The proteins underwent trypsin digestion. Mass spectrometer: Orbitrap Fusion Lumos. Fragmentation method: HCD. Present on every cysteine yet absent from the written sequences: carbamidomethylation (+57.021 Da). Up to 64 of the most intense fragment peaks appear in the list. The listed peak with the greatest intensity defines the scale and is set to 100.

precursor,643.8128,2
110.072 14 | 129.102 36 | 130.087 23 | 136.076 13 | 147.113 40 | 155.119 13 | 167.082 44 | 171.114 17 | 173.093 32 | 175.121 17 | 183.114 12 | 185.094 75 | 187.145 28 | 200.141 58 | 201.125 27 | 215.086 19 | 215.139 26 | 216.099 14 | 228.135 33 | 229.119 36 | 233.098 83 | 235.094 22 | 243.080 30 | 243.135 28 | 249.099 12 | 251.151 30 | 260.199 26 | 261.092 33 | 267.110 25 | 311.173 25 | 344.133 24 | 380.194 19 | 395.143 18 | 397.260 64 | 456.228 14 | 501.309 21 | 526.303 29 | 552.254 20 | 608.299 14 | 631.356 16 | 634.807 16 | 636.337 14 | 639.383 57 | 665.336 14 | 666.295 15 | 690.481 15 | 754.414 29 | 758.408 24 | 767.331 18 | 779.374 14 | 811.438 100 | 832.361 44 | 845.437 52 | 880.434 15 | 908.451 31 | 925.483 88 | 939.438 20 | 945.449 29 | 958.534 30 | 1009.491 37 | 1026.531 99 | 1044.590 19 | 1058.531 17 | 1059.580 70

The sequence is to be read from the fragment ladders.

Precursor: m/z 643.8128; charge: 2+; neutral mass: 1285.611 Da.

Starting from water plus a proton (19.018), the y series reads from the C-terminus:
y1 147.113: +128.095 = K
y2 260.199: +113.086 = L/I
y3 397.260: +137.061 = H
y4 526.303: +129.043 = E
y5 639.383: +113.080 = L/I
y6 754.414: +115.031 = D
y7 811.438: +57.024 = G
y8 925.483: +114.045 = N
y9 1026.531: +101.048 = T
Delta mass, final y ion to intact peptide (MH+): 260.09 = a gap consistent with E + M

From these steps alone: [260.09]TNGDLEHLK. I and L are not distinguished.

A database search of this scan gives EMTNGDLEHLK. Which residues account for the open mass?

Gap 260.09 -> EM (260.083)
Whole peptide: calculated 1285.597 Da, measured 1285.611.

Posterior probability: 99%
Annotated peaks: {"110.07": "imm H", "129.10": "y1-H2O", "130.09": "y1-NH3", "147.11": "y1", "201.13": "internal DL-CO", "215.14": "internal LE-CO", "216.10": "internal TN", "229.12": "internal DL", "233.10": "a2", "243.08": "b2-H2O", "243.14": "internal LE", "249.10": "internal EH-H2O", "251.15": "internal HL", "260.20": "y2", "261.09": "b2", "267.11": "internal EH", "344.13": "b3-H2O", "380.19": "internal LEH", "397.26": "y3", "526.30": "y4", "634.81": "precursor-H2O(2+)", "639.38": "y5", "754.41": "y6", "811.44": "y7", "908.45": "y8-NH3", "925.48": "y8", "1026.53": "y9"}